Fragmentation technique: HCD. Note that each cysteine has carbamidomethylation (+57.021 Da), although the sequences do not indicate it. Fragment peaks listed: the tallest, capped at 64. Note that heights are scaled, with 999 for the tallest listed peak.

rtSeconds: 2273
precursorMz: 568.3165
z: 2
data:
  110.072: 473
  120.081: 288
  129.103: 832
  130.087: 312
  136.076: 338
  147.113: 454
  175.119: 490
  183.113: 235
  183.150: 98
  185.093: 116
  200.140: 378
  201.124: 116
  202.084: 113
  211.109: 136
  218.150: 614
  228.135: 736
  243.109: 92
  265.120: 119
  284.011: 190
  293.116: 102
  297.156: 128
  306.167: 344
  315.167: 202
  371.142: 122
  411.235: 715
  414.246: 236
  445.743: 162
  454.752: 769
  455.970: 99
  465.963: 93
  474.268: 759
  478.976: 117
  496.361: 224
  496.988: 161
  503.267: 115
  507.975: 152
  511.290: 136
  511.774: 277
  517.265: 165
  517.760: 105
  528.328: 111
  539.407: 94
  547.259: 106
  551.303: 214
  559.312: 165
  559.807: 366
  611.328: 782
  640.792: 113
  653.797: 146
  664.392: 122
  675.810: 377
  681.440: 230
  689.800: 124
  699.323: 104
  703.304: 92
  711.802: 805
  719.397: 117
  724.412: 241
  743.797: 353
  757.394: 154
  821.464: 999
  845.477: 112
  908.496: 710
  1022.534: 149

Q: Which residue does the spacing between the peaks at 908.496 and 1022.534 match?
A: Delta = 114.038; match: asparagine (N) (residue mass 114.043).

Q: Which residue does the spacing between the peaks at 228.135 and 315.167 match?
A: The interval measures 87.032 and matches serine (S), residue mass 87.032.

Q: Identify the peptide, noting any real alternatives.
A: LNSPLHGLER - 0.99

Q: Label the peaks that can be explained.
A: y7 at 821.464, y5 at 611.328, y8++ at 454.752, y4 at 474.268, b2 at 228.135, y7++ at 411.235, y8 at 908.496, y1 at 175.119, immonium H at 110.072, a2 at 200.140, prec-NH3++ at 559.807, y5++ at 306.167, y9++ at 511.774, y6 at 724.412, b3 at 315.167, prec-H2O++ at 559.312, y8-H2O++ at 445.743, y9 at 1022.534, b2-NH3 at 211.109, b3-H2O at 297.156, internal SP at 185.093, internal NS at 202.084

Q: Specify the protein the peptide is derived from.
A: tRNA wybutosine-synthesizing protein 4 (LCMT2, O60294), residues 238 to 247.